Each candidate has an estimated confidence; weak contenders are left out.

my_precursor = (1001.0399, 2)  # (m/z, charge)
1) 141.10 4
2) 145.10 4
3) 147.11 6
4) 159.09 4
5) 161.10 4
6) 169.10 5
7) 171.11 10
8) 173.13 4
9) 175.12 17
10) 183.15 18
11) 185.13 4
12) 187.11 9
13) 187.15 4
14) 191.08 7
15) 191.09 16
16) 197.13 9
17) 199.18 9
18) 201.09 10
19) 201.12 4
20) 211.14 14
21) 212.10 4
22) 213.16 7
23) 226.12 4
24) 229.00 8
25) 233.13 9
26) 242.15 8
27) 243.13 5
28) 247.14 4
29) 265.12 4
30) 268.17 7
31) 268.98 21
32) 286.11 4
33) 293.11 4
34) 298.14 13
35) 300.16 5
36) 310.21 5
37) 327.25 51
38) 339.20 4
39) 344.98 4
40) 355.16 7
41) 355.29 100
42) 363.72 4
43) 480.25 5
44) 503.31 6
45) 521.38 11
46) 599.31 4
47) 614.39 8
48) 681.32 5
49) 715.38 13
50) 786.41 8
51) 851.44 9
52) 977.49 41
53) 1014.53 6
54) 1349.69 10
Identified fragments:
147.11 y1
480.25 y4
977.49 y9
1349.69 y12
171.11 b2
242.15 b3
Top hit: LGATPIVMQLPIGTEADFK
Match confidence: 0.90
Molecular formula: C91H149N21O27S | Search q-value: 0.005 | Protein: Elongation factor G (fusA1, A0ABY3Z3I9) | Residues: 160-178 | Taxon: Streptomyces rimosus | Measured neutral mass: 2000.065 Da | Order not shown by the fragments: L1-G2, T4-V7, M8-L10, P11-E15, A16-F18

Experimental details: organism=Streptomyces rimosus subsp. rimosus. Sample details: material: cells. Cleaved with trypsin. Spectra from Q Exactive HF. These are deconvoluted peaks, so an ion of higher charge, the precursor included, can appear at its 1+ m/z.